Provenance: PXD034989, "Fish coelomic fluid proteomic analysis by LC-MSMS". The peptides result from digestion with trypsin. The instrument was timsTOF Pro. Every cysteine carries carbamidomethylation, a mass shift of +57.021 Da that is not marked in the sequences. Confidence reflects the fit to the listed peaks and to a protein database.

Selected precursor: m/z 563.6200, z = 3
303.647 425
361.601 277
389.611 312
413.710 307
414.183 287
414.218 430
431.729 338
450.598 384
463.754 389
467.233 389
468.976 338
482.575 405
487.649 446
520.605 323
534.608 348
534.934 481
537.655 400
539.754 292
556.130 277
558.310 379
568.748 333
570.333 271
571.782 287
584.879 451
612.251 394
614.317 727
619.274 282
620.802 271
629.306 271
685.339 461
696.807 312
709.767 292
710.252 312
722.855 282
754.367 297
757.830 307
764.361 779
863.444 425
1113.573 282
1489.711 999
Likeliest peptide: AKDFIHNVMSNVWK, 90%
Modifications: none
Error: -7.3 ppm
Matched intensity: 25%
Backbone bonds with an ion: 5 of 13
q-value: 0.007
Precursor neutral mass: 1687.838 Da
Labelled peaks: y6 764.361, y7 863.444, y10(2+) 614.317, y12 1489.711, b7(2+) 413.710, b11(2+) 629.306, b11-17(2+) 620.802